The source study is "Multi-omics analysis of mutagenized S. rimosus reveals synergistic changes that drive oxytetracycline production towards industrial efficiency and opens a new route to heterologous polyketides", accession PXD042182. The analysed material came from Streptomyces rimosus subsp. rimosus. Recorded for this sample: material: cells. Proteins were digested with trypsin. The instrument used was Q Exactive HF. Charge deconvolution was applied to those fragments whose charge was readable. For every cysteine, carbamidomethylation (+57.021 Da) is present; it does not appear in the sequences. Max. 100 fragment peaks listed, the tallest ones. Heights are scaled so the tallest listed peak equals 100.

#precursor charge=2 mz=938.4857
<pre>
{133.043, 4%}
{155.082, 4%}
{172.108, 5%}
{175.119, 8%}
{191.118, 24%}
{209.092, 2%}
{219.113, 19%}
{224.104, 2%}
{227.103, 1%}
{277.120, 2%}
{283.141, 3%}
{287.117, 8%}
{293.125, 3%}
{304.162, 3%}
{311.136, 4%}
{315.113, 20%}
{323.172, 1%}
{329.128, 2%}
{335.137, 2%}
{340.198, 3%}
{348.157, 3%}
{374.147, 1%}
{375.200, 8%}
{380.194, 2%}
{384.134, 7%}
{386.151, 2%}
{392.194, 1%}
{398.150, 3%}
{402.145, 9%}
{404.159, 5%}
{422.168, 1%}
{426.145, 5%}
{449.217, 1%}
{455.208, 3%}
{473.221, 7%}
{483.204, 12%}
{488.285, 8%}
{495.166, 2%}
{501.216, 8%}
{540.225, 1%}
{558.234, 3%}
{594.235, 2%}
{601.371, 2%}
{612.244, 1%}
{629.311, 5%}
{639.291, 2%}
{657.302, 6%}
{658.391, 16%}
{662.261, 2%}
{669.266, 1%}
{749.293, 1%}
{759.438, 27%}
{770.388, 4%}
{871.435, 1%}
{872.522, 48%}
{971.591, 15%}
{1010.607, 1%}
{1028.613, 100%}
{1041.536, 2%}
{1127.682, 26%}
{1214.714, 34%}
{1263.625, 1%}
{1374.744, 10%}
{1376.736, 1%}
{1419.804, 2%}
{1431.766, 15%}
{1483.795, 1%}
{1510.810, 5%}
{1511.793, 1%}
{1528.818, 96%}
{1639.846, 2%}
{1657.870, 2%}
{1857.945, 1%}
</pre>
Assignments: 133.043 imm. C(cam) | 155.082 internal-PG | 175.119 y1 | 191.118 a2 | 209.092 internal-EP-H2O | 219.113 b2 | 227.103 internal-EP | 277.120 internal-FE | 304.162 y2 | 315.113 internal-PGC | 348.157 b3 | 375.200 y3 | 402.145 internal-PGCS | 404.159 internal-GCSV | 488.285 y4 | 501.216 internal-PGCSV | 558.234 internal-PGCSVG | 601.371 y5 | 658.391 y6 | 662.261 b6 | 749.293 b7 | 759.438 y7 | 872.522 y8 | 971.591 y9 | 1010.607 y10-H2O | 1028.613 y10 | 1127.682 y11 | 1214.714 y12 | 1374.744 y13 | 1431.766 y14 | 1510.810 y15-H2O | 1511.793 y15-NH3 | 1528.818 y15 | 1639.846 y16-H2O | 1657.870 y16
Call: AFEPGCSVGVLTGLLAER, 99%
Modified residues: only the fixed ones
Error: +0.4 ppm
Intensity explained: 83%
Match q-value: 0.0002
Protein match: Trans-aconitate 2-methyltransferase (tam1, A0ABY3YT96)
Neutral mass: 1874.957 Da